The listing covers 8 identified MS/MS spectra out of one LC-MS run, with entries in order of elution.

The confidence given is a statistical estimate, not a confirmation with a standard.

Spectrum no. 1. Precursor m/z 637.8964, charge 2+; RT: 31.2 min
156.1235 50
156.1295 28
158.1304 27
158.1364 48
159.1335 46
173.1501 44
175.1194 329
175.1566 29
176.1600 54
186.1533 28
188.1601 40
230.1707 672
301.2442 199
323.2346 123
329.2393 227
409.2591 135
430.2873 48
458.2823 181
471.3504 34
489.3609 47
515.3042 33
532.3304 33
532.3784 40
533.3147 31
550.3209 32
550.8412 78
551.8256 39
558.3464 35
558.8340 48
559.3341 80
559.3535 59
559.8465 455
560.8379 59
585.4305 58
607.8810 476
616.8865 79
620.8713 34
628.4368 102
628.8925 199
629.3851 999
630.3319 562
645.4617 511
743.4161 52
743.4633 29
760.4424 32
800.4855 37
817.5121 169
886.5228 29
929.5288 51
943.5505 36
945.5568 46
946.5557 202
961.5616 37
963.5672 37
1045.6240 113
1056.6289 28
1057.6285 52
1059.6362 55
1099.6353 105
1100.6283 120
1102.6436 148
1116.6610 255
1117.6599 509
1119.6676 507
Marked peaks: [(175.1194, "y1"), (532.3784, "y2"), (645.4617, "y3"), (817.5121, "y5"), (409.2591, "y5²⁺"), (458.2823, "b2"), (515.3042, "b3"), (630.3319, "b4"), (743.4161, "b5"), (550.8412, "b6²⁺"), (628.4368, "y3-NH3"), (743.4633, "y4-NH3"), (800.4855, "y5-NH3"), (430.2873, "a2"), (628.8925, "precursor-H2O²⁺"), (629.3851, "precursor-NH3²⁺"), (230.1707, "whole tag")]
Candidate sequences:
1. (tmt)-DIGDLK(tmt)R (strong)
Modified residues: a TMT 6/10/11-plex tag on the N-terminus and a TMT 6/10/11-plex tag on K6; Calculated monoisotopic mass: 1273.7760 Da; Matched intensity: 46%; Protein's organism: Drosophila melanogaster

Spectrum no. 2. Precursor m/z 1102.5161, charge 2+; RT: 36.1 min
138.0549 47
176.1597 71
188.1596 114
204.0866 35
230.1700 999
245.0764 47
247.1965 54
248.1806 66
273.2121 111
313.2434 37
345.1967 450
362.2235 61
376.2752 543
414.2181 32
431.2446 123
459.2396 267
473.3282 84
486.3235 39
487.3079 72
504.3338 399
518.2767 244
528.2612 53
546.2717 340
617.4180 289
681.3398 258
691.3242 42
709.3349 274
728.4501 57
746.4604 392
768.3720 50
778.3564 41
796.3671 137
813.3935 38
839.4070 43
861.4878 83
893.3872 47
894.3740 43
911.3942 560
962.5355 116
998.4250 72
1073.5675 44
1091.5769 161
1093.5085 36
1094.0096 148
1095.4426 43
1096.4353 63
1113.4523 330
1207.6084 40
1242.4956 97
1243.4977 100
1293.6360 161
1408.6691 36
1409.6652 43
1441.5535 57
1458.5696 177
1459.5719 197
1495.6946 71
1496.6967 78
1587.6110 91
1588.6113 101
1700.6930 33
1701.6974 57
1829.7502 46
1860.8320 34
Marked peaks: [(376.2752, "y1"), (504.3338, "y2"), (617.4180, "y3"), (746.4604, "y4"), (861.4878, "y5"), (962.5355, "y6"), (1091.5769, "y7"), (1293.6360, "y9"), (1408.6691, "y10"), (1495.6946, "y11"), (345.1967, "b1"), (459.2396, "b2"), (546.2717, "b3"), (709.3349, "b4"), (796.3671, "b5"), (911.3942, "b6"), (998.4250, "b7"), (1113.4523, "b8"), (1242.4956, "b9"), (1458.5696, "b11"), (1587.6110, "b12"), (1700.6930, "b13"), (486.3235, "y2-H2O"), (487.3079, "y2-NH3"), (728.4501, "y4-H2O"), (1073.5675, "y7-H2O"), (528.2612, "b3-H2O"), (691.3242, "b4-H2O"), (778.3564, "b5-H2O"), (893.3872, "b6-H2O"), (894.3740, "b6-NH3"), (1095.4426, "b8-H2O"), (1096.4353, "b8-NH3"), (1441.5535, "b11-NH3"), (431.2446, "a2"), (518.2767, "a3"), (681.3398, "a4"), (768.3720, "a5"), (1093.5085, "precursor-H2O²⁺"), (1094.0096, "precursor-NH3²⁺"), (245.0764, "internal DE"), (230.1700, "whole tag"), (1243.4977, "b9 iso1"), (1409.6652, "y10 iso1"), (1459.5719, "b11 iso1"), (1496.6967, "y11 iso1"), (1588.6113, "b12 iso1"), (1701.6974, "b13 iso1")]
Candidate sequences:
1. (tmt)-DNSYSDSDETDELQK(tmt) (very strong)
Modified residues: a TMT 6/10/11-plex tag on the N-terminus and a TMT 6/10/11-plex tag on K15; Calculated monoisotopic mass: 2203.0170 Da; Matched intensity: 90%; Protein's organism: Drosophila melanogaster

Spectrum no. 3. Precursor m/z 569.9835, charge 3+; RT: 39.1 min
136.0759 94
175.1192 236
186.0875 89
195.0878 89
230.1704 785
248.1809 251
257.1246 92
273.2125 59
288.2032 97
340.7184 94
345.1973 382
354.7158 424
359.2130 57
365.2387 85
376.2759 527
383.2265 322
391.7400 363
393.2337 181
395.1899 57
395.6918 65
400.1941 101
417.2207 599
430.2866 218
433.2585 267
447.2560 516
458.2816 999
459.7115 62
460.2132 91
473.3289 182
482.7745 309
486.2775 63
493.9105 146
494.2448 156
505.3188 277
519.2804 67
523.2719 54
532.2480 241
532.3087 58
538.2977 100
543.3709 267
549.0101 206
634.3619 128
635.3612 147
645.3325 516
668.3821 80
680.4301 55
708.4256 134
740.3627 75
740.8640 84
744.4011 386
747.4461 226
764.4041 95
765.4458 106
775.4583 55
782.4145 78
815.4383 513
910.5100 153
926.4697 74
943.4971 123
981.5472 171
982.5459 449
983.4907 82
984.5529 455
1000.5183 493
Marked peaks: [(175.1192, "y1"), (417.2207, "y3"), (532.2480, "y4"), (645.3325, "y5"), (744.4011, "y6"), (815.4383, "y7"), (943.4971, "y8"), (1000.5183, "y9"), (345.1973, "b1"), (458.2816, "b2"), (708.4256, "b4"), (354.7158, "b4²⁺"), (765.4458, "b5"), (383.2265, "b5²⁺"), (447.2560, "b6²⁺"), (482.7745, "b7²⁺"), (532.3087, "b8²⁺"), (400.1941, "y3-NH3"), (926.4697, "y8-NH3"), (983.4907, "y9-NH3"), (430.2866, "a2"), (543.3709, "a3"), (680.4301, "a4"), (186.0875, "internal GQ"), (195.0878, "internal HG"), (257.1246, "internal GQA"), (230.1704, "whole tag")]
Candidate sequences:
1. (tmt)-DLIHGQAVIDNQR (very strong)
Modified residues: a TMT 6/10/11-plex tag on the N-terminus; Calculated monoisotopic mass: 1706.9267 Da; Matched intensity: 59%; Protein's organism: Drosophila melanogaster

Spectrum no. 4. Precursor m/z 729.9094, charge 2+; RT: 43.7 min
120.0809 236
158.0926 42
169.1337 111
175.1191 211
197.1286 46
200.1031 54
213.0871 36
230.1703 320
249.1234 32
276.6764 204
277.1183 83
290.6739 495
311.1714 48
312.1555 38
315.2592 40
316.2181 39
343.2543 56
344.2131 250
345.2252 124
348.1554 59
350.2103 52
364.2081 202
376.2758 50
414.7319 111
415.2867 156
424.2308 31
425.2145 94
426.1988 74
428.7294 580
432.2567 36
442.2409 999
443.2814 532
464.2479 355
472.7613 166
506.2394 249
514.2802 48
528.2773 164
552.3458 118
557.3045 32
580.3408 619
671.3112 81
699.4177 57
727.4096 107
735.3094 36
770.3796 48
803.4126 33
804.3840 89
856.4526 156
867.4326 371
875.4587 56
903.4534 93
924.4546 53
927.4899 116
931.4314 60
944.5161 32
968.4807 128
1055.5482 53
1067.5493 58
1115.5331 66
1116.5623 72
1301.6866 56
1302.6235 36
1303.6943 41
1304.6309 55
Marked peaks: [(175.1191, "y1"), (345.2252, "y3"), (432.2567, "y4"), (1116.5623, "y10"), (343.2543, "b1"), (699.4177, "b4"), (158.0926, "y1-NH3"), (315.2592, "a1"), (230.1703, "whole tag")]
Candidate sequences:
1. (tmt)-ILENAQESAVR (strong)
Modified residues: a TMT 6/10/11-plex tag on the N-terminus; Calculated monoisotopic mass: 1457.8041 Da; Matched intensity: 10%; Protein's organism: Drosophila melanogaster
Likely interfering peptide: (tmt)-NVHFEAQVTPVNDPSM(ox)R, 3+, precursor 729.37. Ions: b2 443.2814, y4 506.2394, b3 580.3408, b4 727.4096, y6 735.3094, b5 856.4526, b6 927.4899, y8 931.4314, b7 1055.5482

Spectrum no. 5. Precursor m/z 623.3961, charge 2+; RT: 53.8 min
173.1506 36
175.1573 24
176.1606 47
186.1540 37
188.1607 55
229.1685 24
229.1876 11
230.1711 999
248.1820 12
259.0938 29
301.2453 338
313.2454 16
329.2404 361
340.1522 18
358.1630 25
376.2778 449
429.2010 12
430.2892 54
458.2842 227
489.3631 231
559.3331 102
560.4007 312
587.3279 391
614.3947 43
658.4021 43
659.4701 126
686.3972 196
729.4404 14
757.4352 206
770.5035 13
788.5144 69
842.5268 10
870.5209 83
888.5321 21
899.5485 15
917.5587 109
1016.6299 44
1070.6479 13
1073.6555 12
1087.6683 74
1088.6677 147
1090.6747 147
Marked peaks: [(376.2778, "y1"), (489.3631, "y2"), (560.4007, "y3"), (659.4701, "y4"), (788.5144, "y5"), (917.5587, "y6"), (329.2404, "b1"), (458.2842, "b2"), (587.3279, "b3"), (686.3972, "b4"), (757.4352, "b5"), (870.5209, "b6"), (770.5035, "y5-H2O"), (899.5485, "y6-H2O"), (301.2453, "a1"), (430.2892, "a2"), (559.3331, "a3"), (658.4021, "a4"), (729.4404, "a5"), (842.5268, "a6"), (614.3947, "precursor-H2O²⁺"), (259.0938, "internal EE"), (340.1522, "internal EEV-H2O"), (358.1630, "internal EEV"), (429.2010, "internal EEVA"), (230.1711, "whole tag")]
Candidate sequences:
1. (tmt)-VEEVALK(tmt) (very strong)
Modified residues: a TMT 6/10/11-plex tag on the N-terminus and a TMT 6/10/11-plex tag on K7; Calculated monoisotopic mass: 1244.7746 Da; Matched intensity: 86%; Protein's organism: Drosophila melanogaster

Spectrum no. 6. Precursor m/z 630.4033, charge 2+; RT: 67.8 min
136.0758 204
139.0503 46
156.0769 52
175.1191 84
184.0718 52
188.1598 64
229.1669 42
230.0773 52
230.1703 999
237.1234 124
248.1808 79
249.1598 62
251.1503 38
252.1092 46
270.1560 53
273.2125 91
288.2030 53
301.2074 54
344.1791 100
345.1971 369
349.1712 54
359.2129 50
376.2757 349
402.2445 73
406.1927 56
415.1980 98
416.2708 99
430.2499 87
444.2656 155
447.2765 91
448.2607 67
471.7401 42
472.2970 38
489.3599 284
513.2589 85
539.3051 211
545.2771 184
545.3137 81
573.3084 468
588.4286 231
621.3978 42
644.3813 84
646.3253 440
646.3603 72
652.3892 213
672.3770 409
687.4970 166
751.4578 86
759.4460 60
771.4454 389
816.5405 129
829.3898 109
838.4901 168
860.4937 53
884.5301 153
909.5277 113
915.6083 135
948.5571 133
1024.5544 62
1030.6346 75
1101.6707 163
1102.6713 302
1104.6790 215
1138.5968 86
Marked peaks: [(376.2757, "y1"), (489.3599, "y2"), (588.4286, "y3"), (687.4970, "y4"), (816.5405, "y5"), (915.6083, "y6"), (345.1971, "b1"), (444.2656, "b2"), (573.3084, "b3"), (672.3770, "b4"), (771.4454, "b5"), (884.5301, "b6"), (416.2708, "a2"), (545.3137, "a3"), (644.3813, "a4"), (621.3978, "precursor-H2O²⁺"), (230.1703, "whole tag")]
Candidate sequences:
1. (tmt)-DVEVVLK(tmt) (very strong)
Modified residues: a TMT 6/10/11-plex tag on the N-terminus and a TMT 6/10/11-plex tag on K7; Calculated monoisotopic mass: 1258.7902 Da; Matched intensity: 49%; Protein's organism: Drosophila melanogaster

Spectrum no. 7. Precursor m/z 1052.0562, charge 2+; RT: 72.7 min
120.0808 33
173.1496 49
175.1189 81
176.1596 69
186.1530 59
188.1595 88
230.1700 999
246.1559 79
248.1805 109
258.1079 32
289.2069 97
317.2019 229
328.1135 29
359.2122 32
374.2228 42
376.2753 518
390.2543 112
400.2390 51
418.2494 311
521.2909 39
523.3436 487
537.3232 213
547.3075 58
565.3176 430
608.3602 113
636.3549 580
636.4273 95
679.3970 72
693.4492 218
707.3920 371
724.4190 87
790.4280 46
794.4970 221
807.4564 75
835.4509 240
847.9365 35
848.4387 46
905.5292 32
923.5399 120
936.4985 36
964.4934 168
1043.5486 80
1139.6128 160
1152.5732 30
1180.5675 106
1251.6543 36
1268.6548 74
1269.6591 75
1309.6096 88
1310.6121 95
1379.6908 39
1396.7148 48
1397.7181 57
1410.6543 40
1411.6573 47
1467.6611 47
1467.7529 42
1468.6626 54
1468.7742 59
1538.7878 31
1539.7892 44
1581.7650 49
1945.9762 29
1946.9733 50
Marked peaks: [(376.2753, "y1"), (523.3436, "y2"), (636.4273, "y3"), (693.4492, "y4"), (794.4970, "y5"), (923.5399, "y6"), (1139.6128, "y8"), (1268.6548, "y9"), (1396.7148, "y10"), (1467.7529, "y11"), (1538.7878, "y12"), (317.2019, "b1"), (418.2494, "b2"), (565.3176, "b3"), (636.3549, "b4"), (707.3920, "b5"), (835.4509, "b6"), (964.4934, "b7"), (1180.5675, "b9"), (1309.6096, "b10"), (1410.6543, "b11"), (905.5292, "y6-H2O"), (1379.6908, "y10-NH3"), (400.2390, "b2-H2O"), (547.3075, "b3-H2O"), (289.2069, "a1"), (390.2543, "a2"), (537.3232, "a3"), (608.3602, "a4"), (679.3970, "a5"), (807.4564, "a6"), (936.4985, "a7"), (1152.5732, "a9"), (1043.5486, "precursor-NH3²⁺"), (258.1079, "internal QE"), (120.0808, "immonium F"), (230.1700, "whole tag"), (1269.6591, "y9 iso1"), (1310.6121, "b10 iso1"), (1397.7181, "y10 iso1"), (1411.6573, "b11 iso1"), (1539.7892, "y12 iso1")]
Candidate sequences:
1. (tmt)-STFAAQESEETGIFK(tmt) (very strong)
Modified residues: a TMT 6/10/11-plex tag on the N-terminus and a TMT 6/10/11-plex tag on K15; Calculated monoisotopic mass: 2102.0937 Da; Matched intensity: 85%

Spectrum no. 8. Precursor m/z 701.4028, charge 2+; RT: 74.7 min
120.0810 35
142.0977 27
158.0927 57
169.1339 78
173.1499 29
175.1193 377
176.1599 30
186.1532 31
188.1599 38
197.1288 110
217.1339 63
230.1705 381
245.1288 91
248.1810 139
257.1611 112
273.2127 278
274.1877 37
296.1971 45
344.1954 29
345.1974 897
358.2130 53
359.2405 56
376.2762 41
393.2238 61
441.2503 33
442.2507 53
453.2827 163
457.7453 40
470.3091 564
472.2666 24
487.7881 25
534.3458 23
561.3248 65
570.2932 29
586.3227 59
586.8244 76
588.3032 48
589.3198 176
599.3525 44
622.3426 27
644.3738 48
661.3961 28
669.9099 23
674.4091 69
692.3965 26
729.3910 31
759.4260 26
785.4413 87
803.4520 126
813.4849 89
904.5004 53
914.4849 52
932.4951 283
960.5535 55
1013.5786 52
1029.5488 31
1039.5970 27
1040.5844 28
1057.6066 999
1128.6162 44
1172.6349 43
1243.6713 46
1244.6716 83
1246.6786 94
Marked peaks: [(175.1193, "y1"), (274.1877, "y2"), (470.3091, "y4"), (599.3525, "y5"), (813.4849, "y7"), (960.5535, "y8"), (1057.6066, "y9"), (345.1974, "b1"), (442.2507, "b2"), (589.3198, "b3"), (803.4520, "b5"), (932.4951, "b6"), (1029.5488, "b7"), (1128.6162, "b8"), (158.0927, "y1-NH3"), (257.1611, "y2-NH3"), (453.2827, "y4-NH3"), (472.2666, "y8-NH3²⁺"), (1039.5970, "y9-H2O"), (1040.5844, "y9-NH3"), (785.4413, "b5-H2O"), (914.4849, "b6-H2O"), (561.3248, "a3"), (904.5004, "a6"), (692.3965, "precursor-H2O²⁺"), (169.1339, "internal PV-CO"), (197.1288, "internal PV"), (217.1339, "internal PF-CO"), (245.1288, "internal PF"), (296.1971, "internal PVV"), (358.2130, "internal PFL"), (588.3032, "internal PFLTE"), (120.0810, "immonium F"), (230.1705, "whole tag")]
Candidate sequences:
1. (tmt)-DPFLTEPVVR (very strong)
Modified residues: a TMT 6/10/11-plex tag on the N-terminus; Calculated monoisotopic mass: 1400.7867 Da; Matched intensity: 77%; Protein's organism: Drosophila melanogaster

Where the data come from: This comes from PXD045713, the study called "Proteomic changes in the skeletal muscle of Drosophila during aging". The biological material was derived from Drosophila melanogaster. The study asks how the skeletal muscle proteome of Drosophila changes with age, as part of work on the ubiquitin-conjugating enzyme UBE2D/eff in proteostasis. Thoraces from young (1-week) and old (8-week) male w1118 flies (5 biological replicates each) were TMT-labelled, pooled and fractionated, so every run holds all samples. Conditions of this sample: run type: fraction series; strain: w1118; material: thorax (skeletal muscle), male; mixed conditions: age 1 week and 8 weeks; fraction: 14. Proteolysis was carried out with trypsin. Acquired on Orbitrap Fusion with HCD.